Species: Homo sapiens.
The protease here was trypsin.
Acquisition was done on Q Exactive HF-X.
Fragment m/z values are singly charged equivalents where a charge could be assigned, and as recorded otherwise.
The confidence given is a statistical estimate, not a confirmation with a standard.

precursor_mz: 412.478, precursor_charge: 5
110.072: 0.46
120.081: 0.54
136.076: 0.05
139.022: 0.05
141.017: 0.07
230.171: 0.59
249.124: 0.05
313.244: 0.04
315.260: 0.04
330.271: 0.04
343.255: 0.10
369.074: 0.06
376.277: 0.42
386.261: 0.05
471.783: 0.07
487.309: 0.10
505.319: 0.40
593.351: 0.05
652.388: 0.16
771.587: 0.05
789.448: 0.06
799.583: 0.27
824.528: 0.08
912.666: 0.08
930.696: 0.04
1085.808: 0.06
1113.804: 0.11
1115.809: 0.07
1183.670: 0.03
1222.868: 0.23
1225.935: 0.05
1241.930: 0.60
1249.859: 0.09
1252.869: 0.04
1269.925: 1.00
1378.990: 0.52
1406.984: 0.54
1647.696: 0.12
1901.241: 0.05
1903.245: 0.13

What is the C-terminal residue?
Lysine, symbol K.

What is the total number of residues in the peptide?
Length: 9 residues.

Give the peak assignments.
y1: 376.277
y2: 505.319
y3: 652.388
y4: 789.448
b1: 343.255
b3: 799.583
b4: 912.666
b5: 1269.925
b6: 1406.984
y2-H2O: 487.309
a1: 315.260
a3: 771.587
a5: 1241.930
a6: 1378.990
imm(H): 110.072
imm(F): 120.081
cleaved tag: 230.171

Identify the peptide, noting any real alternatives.
1. (tmt)-IVK(tmt)LK(tmt)HFEK(tmt) (secure)

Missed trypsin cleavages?
The sequence shows 2: after K3 and K5.

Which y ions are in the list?
y1, y2, y3 and y4.

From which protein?
Nucleolar protein 58 (NOP58, Q9Y2X3), residues 41 to 49.